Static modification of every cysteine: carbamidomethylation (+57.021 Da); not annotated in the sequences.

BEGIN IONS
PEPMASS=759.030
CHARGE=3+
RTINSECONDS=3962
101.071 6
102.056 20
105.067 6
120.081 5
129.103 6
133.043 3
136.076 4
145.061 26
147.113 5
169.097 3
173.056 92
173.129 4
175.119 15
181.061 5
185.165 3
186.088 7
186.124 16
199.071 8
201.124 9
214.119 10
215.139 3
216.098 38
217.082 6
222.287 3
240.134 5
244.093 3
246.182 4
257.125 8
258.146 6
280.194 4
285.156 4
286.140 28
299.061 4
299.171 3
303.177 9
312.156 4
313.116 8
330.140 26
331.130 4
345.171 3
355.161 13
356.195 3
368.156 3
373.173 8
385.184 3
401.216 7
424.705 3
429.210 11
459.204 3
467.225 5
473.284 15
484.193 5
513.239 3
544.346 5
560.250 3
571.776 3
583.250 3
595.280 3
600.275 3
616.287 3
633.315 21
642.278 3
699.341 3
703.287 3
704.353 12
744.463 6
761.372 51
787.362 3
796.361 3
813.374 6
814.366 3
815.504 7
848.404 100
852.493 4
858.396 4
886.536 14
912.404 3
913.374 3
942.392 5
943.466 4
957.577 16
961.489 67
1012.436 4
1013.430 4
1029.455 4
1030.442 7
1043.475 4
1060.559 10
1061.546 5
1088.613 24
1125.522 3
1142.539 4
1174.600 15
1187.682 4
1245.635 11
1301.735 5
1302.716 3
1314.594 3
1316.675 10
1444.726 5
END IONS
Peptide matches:
1. (carb)-ELSENSQQAANVLSGACGLQR 0.99
Modifications: carbamylation on the N-terminus | Formula: C90H151N31O36S | Calculated monoisotopic mass: 2274.0659 Da | Intensity explained: 72% | Bonds covered: 17 of 20 | Protein match: Acyl-coenzyme A synthetase ACSM2A, mitochondrial (ACSM2A, Q08AH3) | Taxon: Homo sapiens | Measured neutral mass: 2274.068 Da
Ions assigned: y8 = 848.404, b1 = 173.056, y9 = 961.489, y7 = 761.372, int. SQ = 216.098, b2 = 286.140, a1 = 145.061, int. NSQ = 330.140, y5 = 633.315, imm(E) = 102.056, int. NV-CO = 186.124, y4 = 473.284, y1 = 175.119, y11 = 1174.600, b3-H2O = 355.161, y6 = 704.353, y12 = 1245.635, y10 = 1060.559, int. NV = 214.119, y13 = 1316.675, int. LS = 201.124, y2 = 303.177, int. QQ = 257.125, b3 = 373.173, int. SE-H2O = 199.071, b9 = 1030.442, int. AN = 186.088, imm(Q) = 101.071, a2 = 258.146, int. SE = 217.082, y14 = 1444.726, b9-H2O = 1012.436, int. LS-CO = 173.129, int. ANV = 285.156, int. QAAN = 385.184, int. CGLQ = 459.204, imm(C(cam)) = 133.043, b6 = 703.287, y5-NH3 = 616.287, int. GLQ = 299.171, int. AANV = 356.195, b12 = 1314.594, y8^2+ = 424.705, int. EN = 244.093

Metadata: Organism of origin: Homo sapiens. Sample conditions: material: liver tissue; method: LC-MS/MS, Q Exactive HF. The sample was digested using trypsin. The technique used to fragment the peptides was HCD.